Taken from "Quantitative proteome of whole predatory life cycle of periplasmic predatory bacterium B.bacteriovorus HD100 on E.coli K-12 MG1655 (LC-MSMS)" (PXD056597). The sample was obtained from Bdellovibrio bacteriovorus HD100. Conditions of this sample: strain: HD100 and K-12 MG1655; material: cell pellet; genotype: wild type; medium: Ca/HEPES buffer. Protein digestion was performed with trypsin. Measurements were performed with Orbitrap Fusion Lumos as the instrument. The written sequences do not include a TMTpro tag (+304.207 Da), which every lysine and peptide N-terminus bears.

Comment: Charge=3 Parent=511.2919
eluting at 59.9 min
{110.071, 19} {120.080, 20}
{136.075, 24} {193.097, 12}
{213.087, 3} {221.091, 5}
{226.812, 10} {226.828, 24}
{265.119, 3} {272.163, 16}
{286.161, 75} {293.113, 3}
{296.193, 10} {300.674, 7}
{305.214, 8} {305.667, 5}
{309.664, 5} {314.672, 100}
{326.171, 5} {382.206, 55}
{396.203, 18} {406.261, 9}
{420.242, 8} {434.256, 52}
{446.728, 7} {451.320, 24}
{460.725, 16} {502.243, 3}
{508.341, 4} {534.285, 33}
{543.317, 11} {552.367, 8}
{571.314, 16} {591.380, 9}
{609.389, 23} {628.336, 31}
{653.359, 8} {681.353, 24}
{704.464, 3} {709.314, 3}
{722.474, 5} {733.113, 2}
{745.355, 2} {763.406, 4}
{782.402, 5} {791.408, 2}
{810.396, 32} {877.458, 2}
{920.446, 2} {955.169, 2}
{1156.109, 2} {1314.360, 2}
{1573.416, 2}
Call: DNFELGTK
Confidence: very strong
Mods: only the fixed ones | Calculated mass: 1530.8539 Da | Matched intensity: 28% | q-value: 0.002 | From protein: Outer membrane protein beta-barrel domain-containing protein (Bd1000, Q6MP64) | Residues: 253-260 | Taxon: Bdellovibrio bacteriovorus | Precursor neutral mass: 1530.854 Da | Residues the ladder does not order: none
Labelled peaks: imm. F at 120.080, y3-H2O++ at 296.193, cleaved tag at 305.214, b1 at 420.242, y1 at 451.320, b2 at 534.285, y2 at 552.367, y3-H2O at 591.380, y3 at 609.389, a3 at 653.359, b3 at 681.353, y4-H2O at 704.464, y4 at 722.474, a4 at 782.402, b4 at 810.396